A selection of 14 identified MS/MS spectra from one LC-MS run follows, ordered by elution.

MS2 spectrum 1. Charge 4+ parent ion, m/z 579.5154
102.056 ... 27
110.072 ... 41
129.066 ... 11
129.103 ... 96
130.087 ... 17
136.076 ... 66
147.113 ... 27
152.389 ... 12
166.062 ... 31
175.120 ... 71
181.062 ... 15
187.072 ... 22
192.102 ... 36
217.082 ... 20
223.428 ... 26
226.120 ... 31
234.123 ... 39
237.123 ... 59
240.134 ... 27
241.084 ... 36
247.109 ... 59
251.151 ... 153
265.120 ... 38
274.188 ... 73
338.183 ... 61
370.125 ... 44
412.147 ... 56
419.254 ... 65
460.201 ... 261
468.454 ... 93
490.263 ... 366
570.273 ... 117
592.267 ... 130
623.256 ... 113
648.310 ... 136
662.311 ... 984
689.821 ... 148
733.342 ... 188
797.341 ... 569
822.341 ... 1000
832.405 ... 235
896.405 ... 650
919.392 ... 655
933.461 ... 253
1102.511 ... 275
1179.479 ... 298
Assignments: 175.12 = y1, 274.19 = y2, 490.26 = y4, 662.31 = y6, 822.34 = y7, 919.39 = y8, 460.20 = y8^2, 251.15 = b2, 338.18 = b3, 648.31 = b12^2, 237.12 = y4-17^2, 689.82 = b13-18^2, 187.07 = GE internal, 217.08 = SE internal, 102.06 = imm(E), 110.07 = imm(H)
What it could be: {"LHSVDGNRGETETPC(cam)GDSEVR": "90%"}

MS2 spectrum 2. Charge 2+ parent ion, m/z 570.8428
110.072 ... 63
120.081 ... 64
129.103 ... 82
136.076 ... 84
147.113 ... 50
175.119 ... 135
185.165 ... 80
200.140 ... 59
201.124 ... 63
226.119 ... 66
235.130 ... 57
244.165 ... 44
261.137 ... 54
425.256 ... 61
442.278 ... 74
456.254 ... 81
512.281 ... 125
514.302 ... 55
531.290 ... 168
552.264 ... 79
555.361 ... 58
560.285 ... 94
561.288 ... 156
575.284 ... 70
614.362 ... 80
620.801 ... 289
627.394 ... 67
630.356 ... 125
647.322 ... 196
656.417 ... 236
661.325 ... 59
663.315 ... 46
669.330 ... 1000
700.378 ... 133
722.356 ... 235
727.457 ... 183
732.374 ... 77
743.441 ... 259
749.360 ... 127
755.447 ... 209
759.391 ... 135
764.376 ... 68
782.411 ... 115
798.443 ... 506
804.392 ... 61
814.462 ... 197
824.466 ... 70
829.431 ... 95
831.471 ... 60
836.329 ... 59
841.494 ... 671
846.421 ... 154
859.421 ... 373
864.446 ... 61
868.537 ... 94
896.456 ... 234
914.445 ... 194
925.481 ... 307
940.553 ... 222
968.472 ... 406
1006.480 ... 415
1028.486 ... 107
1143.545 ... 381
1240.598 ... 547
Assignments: 175.12 = y1, 442.28 = y4, 555.36 = y5, 656.42 = y6, 727.46 = y7, 841.49 = y8, 940.55 = y9, 201.12 = b2, 425.26 = y4-17, 824.47 = y8-17
What it could be: {"VTVNATLPAVR": "99%"}
Probable co-eluting peptide: VLSAPPHFHFGQTNR (3+, m/z 569.96): 722.36 = y6, 859.42 = y7, 1143.55 = y9, 1240.60 = y10

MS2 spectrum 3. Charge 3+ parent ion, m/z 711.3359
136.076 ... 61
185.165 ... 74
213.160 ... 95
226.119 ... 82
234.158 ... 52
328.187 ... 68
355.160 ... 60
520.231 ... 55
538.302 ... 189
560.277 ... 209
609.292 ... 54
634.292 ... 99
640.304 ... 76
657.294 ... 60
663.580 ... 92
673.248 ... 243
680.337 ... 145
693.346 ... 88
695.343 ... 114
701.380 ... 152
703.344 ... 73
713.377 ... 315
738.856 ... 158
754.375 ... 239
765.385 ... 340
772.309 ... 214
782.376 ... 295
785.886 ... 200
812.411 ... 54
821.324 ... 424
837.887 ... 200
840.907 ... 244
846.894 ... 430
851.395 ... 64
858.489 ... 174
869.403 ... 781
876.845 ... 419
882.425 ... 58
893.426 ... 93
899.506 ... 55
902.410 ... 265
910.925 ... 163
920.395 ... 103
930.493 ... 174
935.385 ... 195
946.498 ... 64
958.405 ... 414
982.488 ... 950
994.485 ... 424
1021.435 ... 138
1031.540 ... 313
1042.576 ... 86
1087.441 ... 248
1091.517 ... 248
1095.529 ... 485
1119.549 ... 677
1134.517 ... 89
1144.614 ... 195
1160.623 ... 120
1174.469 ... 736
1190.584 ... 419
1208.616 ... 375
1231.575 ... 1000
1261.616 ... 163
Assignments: 538.30 = y4, 754.38 = y6, 869.40 = y7, 982.49 = y8, 1119.55 = y9, 560.28 = y9^2, 1190.58 = y10, 1261.62 = y11, 695.34 = y13^2, 738.86 = y14^2, 782.38 = y15^2, 846.89 = y16^2, 910.93 = y17^2, 851.40 = y7-18, 837.89 = y16-18^2, 902.41 = y17-17^2, 355.16 = PQE internal, 136.08 = imm(Y)
What it could be: {"(ac)-ATPQESSGAAAHIDTDLYSR": "99%"}

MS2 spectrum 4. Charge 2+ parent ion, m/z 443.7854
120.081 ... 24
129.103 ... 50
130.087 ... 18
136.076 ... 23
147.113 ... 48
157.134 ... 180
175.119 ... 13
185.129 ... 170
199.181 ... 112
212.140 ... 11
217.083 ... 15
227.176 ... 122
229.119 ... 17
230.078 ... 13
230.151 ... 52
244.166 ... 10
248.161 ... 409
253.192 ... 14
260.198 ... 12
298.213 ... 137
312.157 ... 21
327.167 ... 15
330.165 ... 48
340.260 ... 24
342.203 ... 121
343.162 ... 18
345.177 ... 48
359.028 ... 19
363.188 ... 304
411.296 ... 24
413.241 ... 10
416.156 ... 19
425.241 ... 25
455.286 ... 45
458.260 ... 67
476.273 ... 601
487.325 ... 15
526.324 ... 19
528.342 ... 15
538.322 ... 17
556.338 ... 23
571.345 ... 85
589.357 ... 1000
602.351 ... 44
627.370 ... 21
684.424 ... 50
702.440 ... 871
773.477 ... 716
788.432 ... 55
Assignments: 147.11 = y1, 248.16 = y2, 363.19 = y3, 476.27 = y4, 589.36 = y5, 702.44 = y6, 773.48 = y7, 185.13 = b2, 298.21 = b3, 411.30 = b4, 129.10 = y1-18, 130.09 = y1-17, 230.15 = y2-18, 345.18 = y3-18, 458.26 = y4-18, 571.35 = y5-18, 684.42 = y6-18, 157.13 = a2, 199.18 = IL-28 internal, 217.08 = DT internal, 227.18 = IL internal, 229.12 = LD internal, 312.16 = LDT-18 internal, 330.17 = LDT internal, 340.26 = ILL internal, 342.20 = LLD internal, 455.29 = ILLD internal
What it could be: {"LAILLDTK": "99%"}

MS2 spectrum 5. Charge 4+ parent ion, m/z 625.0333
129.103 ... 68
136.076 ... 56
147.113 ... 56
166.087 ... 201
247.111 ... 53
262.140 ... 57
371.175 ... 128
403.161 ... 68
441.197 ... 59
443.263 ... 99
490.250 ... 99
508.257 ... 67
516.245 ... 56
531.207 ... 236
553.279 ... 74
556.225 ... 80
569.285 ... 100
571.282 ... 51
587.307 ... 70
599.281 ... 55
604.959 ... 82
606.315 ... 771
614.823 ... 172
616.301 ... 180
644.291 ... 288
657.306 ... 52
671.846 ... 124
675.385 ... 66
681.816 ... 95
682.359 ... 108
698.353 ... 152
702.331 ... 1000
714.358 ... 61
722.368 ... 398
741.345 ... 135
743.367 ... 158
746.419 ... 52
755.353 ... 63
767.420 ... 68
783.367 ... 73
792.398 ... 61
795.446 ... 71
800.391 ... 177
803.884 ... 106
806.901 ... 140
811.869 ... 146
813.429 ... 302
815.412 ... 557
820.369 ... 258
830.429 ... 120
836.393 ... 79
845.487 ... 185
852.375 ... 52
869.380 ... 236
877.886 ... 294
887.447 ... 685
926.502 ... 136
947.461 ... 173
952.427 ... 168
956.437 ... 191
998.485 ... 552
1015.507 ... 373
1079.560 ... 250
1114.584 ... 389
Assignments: 147.11 = y1, 681.82 = y11^2, 820.37 = y13^2, 877.89 = y14^2, 371.18 = b3, 531.21 = b4, 644.29 = b5, 743.37 = b6, 129.10 = y1-18, 136.08 = imm(Y)
What it could be: {"C(cam)PLC(cam)LVDNYDFRGETNMHQK": "90%"}
Probable co-eluting peptide: VM(ox)WTDLVQGKPDVEDK (3+, m/z 625.98): 247.11 = b2, 262.14 = y2, 490.25 = y4, 702.33 = y6, 830.43 = y7, 887.45 = y8, 1015.51 = y9

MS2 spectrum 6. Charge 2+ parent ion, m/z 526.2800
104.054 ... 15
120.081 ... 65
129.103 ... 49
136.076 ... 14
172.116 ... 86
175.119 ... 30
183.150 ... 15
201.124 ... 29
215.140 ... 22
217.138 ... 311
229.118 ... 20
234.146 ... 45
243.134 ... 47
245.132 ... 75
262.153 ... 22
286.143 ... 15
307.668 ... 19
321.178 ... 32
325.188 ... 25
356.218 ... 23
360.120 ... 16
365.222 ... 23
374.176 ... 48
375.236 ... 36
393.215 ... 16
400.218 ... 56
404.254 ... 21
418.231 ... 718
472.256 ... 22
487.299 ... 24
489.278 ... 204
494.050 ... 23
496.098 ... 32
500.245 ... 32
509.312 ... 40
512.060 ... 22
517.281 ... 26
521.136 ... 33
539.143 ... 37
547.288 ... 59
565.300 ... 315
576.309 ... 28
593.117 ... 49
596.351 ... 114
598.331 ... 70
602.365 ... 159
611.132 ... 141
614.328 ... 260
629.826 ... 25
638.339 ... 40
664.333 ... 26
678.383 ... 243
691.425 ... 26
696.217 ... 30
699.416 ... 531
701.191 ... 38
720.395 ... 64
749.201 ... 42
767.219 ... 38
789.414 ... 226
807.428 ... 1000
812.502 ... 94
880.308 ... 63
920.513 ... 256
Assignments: 234.15 = y2, 321.18 = y3, 418.23 = y4, 565.30 = y5, 678.38 = y6, 807.43 = y7, 920.51 = y8, 245.13 = b2, 374.18 = b3, 129.10 = y1-18, 400.22 = y4-18, 547.29 = y5-18, 789.41 = y7-18, 217.14 = a2, 215.14 = IE-28 internal, 243.13 = IE internal, 356.22 = IEL internal, 104.05 = imm(M), 120.08 = imm(F)
What it could be: {"MIELFPSSK": "99%"}

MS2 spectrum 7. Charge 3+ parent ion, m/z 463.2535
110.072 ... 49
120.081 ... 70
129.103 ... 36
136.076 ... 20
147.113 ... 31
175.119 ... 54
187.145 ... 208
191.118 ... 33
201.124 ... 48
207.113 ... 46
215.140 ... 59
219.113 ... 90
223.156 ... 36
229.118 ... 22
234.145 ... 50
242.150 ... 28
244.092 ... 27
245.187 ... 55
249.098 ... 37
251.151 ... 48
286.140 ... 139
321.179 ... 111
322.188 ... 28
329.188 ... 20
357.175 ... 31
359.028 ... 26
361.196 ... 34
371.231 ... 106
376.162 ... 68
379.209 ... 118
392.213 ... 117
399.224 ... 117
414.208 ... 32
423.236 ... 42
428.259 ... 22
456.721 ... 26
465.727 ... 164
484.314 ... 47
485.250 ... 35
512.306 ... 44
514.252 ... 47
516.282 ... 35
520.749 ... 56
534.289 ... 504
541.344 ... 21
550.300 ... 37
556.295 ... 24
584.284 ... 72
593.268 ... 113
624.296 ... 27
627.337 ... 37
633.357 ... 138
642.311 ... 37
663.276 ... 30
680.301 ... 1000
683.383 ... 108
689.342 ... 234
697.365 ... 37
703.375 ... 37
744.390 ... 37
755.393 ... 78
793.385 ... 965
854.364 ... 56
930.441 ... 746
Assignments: 147.11 = y1, 234.15 = y2, 321.18 = y3, 392.21 = y4, 534.29 = y6, 633.36 = y7, 286.14 = b3, 399.22 = b4, 512.31 = b5, 627.34 = b6, 755.39 = b7, 129.10 = y1-18, 516.28 = y6-18, 744.39 = y8-17, 371.23 = a4, 484.31 = a5, 242.15 = VAA internal, 357.18 = LDQ internal
What it could be: {"LGDILDQVAAASSK": "99%"}

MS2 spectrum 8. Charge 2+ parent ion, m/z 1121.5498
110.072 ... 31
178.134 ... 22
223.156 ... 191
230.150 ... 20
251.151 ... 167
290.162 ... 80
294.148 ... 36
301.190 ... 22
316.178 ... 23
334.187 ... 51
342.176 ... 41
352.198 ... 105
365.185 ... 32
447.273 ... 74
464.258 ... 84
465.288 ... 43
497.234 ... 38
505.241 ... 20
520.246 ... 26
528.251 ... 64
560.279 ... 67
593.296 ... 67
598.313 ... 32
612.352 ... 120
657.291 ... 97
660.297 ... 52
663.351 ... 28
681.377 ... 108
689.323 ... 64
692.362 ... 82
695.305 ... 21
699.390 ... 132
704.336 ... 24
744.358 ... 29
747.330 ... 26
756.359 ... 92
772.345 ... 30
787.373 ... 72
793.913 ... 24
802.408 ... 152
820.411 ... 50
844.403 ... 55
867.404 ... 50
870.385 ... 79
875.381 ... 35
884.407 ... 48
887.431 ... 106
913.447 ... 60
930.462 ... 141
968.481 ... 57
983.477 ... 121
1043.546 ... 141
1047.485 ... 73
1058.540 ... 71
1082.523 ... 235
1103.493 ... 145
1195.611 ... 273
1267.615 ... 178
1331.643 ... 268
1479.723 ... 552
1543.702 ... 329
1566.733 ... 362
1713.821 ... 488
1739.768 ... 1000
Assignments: 294.15 = y2, 365.19 = y3, 528.25 = y4, 657.29 = y5, 756.36 = y6, 884.41 = y7, 1047.49 = y8, 1331.64 = y11, 1543.70 = y13, 772.35 = y13^2, 251.15 = b2, 352.20 = b3, 465.29 = b4, 612.35 = b5, 699.39 = b6, 968.48 = b9, 1082.52 = b10, 1195.61 = b11, 598.31 = b11^2, 230.15 = y2-64, 301.19 = y3-64, 593.30 = y5-64, 692.36 = y6-64, 867.40 = y7-17, 983.48 = y8-64, 1713.82 = y15-64, 334.19 = b3-18, 447.27 = b4-18, 681.38 = b6-18, 930.46 = b16-18^2, 223.16 = a2, 497.23 = PDGNL internal, 660.30 = PDGNLY internal, 110.07 = imm(H)
What it could be: {"HITIFSPDGNLYQVEYAM(ox)K": "99%"}

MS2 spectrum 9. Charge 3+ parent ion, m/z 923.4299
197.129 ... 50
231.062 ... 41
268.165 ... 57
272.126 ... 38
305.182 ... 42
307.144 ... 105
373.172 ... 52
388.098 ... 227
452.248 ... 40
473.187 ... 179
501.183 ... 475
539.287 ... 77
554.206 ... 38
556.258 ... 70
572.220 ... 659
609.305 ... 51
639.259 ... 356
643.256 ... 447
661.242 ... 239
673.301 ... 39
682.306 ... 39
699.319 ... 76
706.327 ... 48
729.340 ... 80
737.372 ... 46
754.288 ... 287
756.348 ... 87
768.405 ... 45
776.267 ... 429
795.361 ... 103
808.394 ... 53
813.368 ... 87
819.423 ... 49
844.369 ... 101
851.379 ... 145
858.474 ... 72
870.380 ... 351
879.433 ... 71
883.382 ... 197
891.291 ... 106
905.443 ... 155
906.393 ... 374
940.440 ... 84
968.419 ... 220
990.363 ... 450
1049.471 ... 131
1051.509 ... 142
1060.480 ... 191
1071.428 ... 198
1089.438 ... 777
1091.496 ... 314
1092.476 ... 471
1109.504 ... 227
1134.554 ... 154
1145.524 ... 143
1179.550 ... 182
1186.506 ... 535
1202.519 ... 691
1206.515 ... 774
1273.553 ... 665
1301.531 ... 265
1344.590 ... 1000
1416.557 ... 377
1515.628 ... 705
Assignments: 305.18 = y3, 452.25 = y4, 539.29 = y5, 699.32 = y6, 813.37 = y7, 870.38 = y8, 1186.51 = y11, 1301.53 = y12, 1416.56 = y13, 1515.63 = y14, 883.38 = y16^2, 1092.48 = y20^2, 1060.48 = y20-64^2, 197.13 = b2-18, 268.17 = b3-18, 272.13 = AEA internal, 373.17 = TAEA internal
What it could be: {"LTAEAVASM(ox)IHIVDDGC(cam)VGNC(cam)SFTGK": "90%"}

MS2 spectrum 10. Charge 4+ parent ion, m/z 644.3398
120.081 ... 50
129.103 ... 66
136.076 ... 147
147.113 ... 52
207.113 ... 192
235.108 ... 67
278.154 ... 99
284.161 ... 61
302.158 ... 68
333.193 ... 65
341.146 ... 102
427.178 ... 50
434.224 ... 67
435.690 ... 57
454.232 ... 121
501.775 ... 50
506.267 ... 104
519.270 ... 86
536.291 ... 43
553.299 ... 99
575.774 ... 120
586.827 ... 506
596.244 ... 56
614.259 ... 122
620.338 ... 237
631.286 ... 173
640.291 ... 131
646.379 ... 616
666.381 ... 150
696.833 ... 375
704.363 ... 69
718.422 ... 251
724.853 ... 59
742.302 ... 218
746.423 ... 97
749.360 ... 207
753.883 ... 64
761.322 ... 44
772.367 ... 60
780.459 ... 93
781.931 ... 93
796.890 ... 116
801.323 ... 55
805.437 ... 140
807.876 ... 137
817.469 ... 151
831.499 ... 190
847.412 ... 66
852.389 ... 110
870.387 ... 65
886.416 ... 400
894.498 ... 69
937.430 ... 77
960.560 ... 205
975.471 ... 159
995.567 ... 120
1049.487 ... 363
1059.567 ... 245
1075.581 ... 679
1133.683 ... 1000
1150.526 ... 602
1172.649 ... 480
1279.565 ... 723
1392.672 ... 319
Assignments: 147.11 = y1, 1133.68 = y9, 817.47 = y14^2, 614.26 = b7, 742.30 = b8, 870.39 = b9, 435.69 = b9^2, 129.10 = y1-18, 596.24 = b7-18, 427.18 = b9-17^2, 120.08 = imm(F)
What it could be: {"SSGHSGTQQAAETAKPLQFFLLQK": "90%"}
Probable co-eluting peptide: IPDQLVILDMK (2+, m/z 642.87): 278.15 = y2, 454.23 = b4, 506.27 = y4, 666.38 = b6, 718.42 = y6, 831.50 = y7

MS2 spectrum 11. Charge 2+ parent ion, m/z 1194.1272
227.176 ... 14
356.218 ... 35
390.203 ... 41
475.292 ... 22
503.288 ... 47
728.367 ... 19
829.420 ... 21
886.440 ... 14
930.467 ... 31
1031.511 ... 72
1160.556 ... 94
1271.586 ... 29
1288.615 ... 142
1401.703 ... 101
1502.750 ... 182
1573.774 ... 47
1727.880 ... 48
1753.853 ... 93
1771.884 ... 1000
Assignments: 728.37 = y6, 829.42 = y7, 930.47 = y8, 1031.51 = y9, 1160.56 = y10, 1288.62 = y11, 1401.70 = y12, 1502.75 = y13, 1573.77 = y14, 1771.88 = y16, 886.44 = y16^2, 227.18 = b2, 356.22 = b3, 503.29 = b4, 1271.59 = y11-17, 1753.85 = y16-18, 475.29 = a4, 390.20 = LEF internal
What it could be: {"ILEFLPTATLQETTTTVESHR": "99%"}

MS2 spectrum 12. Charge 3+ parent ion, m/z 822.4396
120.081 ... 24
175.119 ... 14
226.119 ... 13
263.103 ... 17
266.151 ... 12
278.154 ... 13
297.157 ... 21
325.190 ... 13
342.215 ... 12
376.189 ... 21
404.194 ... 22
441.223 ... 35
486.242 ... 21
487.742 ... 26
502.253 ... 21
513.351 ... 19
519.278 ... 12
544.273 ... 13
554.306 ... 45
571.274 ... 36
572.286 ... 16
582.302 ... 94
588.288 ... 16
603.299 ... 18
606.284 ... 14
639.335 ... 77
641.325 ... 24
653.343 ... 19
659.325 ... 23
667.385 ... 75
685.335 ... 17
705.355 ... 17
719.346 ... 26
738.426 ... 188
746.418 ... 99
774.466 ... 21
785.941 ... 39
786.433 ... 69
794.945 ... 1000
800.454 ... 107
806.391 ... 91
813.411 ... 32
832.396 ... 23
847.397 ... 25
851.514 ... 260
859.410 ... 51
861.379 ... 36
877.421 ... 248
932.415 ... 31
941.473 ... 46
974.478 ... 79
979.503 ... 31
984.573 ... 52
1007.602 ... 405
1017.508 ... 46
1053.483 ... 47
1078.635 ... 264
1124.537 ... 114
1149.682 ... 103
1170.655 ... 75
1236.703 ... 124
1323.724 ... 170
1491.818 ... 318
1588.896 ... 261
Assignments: 175.12 = y1, 441.22 = y3, 554.31 = y4, 667.39 = y5, 738.43 = y6, 851.51 = y7, 1007.60 = y9, 1078.64 = y10, 1149.68 = y11, 1236.70 = y12, 1323.72 = y13, 1491.82 = y15, 746.42 = y15^2, 1588.90 = y16, 794.95 = y16^2, 588.29 = b7, 659.33 = b8, 806.39 = b9, 877.42 = b10, 974.48 = b11, 325.19 = y5-18^2, 785.94 = y16-18^2, 786.43 = y16-17^2, 859.41 = b10-18, 1124.54 = b13-18, 266.15 = APP internal, 120.08 = imm(F)
What it could be: {"AGLGAAM(ox)AFAPPASSAAGVLALLHER": "99%"}

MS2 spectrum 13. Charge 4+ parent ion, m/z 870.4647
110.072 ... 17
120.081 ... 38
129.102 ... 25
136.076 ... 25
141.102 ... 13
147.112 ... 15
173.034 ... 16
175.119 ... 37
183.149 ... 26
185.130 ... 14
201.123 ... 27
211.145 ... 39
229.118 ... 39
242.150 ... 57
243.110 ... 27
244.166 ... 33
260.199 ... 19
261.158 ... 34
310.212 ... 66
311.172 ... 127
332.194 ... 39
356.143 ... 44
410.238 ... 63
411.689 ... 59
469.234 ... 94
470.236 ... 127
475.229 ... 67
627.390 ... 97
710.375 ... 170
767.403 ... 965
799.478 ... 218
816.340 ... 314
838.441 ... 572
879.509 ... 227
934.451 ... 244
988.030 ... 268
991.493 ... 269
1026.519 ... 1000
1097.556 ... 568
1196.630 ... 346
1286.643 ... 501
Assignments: 175.12 = y1, 710.38 = y6, 767.40 = y7, 838.44 = y8, 1026.52 = y10, 1097.56 = y11, 1196.63 = y12, 1286.64 = y24^2, 242.15 = b2, 311.17 = b3-18, 410.24 = b4-18, 183.15 = PL-28 internal, 211.15 = PL internal, 310.21 = VPL internal, 120.08 = imm(F), 136.08 = imm(Y)
What it could be: {"IQSVPLVIGQFM(ox)ELINANEGIVASTAGSSYVVR": "90%"}

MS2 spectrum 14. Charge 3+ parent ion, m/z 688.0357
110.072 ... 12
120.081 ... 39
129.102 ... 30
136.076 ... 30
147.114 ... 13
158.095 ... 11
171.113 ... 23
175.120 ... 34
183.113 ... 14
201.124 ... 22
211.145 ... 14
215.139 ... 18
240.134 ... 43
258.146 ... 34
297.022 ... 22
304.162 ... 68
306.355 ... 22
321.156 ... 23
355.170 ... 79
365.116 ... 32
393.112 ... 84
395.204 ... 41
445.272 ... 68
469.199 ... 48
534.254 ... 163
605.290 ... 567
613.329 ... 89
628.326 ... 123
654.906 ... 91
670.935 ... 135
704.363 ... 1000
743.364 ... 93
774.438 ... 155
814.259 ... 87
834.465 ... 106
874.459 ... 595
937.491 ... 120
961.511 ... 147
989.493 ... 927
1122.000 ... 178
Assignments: 175.12 = y1, 304.16 = y2, 534.25 = y4, 605.29 = y5, 704.36 = y6, 874.46 = y8, 989.49 = y9, 258.15 = b3, 158.10 = y1-17, 240.13 = b3-18, 129.10 = a2, 171.11 = GL internal, 183.11 = VT-18 internal, 201.12 = VT internal, 120.08 = imm(F)
What it could be: {"GVTFSGLLNALDGIVATEER": "90%"}

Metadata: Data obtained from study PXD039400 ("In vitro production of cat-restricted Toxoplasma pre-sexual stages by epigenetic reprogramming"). Organisms in this study: Homo sapiens and Toxoplasma gondii RH. For digestion, trypsin was used. The instrument was Q Exactive HF.